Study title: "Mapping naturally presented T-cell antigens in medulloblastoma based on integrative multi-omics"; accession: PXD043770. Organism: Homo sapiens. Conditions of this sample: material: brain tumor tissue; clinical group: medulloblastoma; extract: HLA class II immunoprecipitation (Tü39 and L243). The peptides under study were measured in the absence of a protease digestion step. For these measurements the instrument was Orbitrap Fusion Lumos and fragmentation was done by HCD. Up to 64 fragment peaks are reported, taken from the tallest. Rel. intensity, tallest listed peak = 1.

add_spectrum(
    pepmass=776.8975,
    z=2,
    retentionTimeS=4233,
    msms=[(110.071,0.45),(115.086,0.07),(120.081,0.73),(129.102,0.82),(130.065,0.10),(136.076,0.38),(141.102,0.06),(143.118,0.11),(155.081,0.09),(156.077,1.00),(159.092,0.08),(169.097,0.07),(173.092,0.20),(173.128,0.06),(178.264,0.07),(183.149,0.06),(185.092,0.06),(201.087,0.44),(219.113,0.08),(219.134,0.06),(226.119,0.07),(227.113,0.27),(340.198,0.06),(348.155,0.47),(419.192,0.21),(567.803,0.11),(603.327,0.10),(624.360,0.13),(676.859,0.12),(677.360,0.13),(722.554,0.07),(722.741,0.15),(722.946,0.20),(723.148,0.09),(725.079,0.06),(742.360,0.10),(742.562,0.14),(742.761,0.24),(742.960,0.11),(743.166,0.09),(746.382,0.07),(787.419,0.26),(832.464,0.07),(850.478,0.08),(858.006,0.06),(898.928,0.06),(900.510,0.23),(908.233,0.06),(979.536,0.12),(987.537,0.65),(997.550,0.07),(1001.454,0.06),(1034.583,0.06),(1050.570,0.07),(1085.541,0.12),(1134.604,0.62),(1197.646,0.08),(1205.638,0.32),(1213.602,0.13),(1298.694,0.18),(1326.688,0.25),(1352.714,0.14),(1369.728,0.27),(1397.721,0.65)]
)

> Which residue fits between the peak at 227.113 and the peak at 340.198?
Gap of 113.085 observed, consistent with residue mass 113.084 for leucine or isoleucine (L/I).

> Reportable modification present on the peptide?
The answer is no.

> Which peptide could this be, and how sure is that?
{"AEFAFSLYRQLAH": 0.99}

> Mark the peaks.
mz,ion
156.077,y1
227.113,y2
340.198,y3
624.360,y5
787.419,y6
900.510,y7
987.537,y8
1134.604,y9
567.803,y9++
1205.638,y10
603.327,y10++
1352.714,y11
676.859,y11++
201.087,b2
348.155,b3
419.192,b4
1085.541,b9
1213.602,b10
1326.688,b11
1397.721,b12
173.092,a2
1298.694,a11
1369.728,a12
219.113,int FA
110.071,imm. H
120.081,imm. F
136.076,imm. Y
677.360,y11++ isotope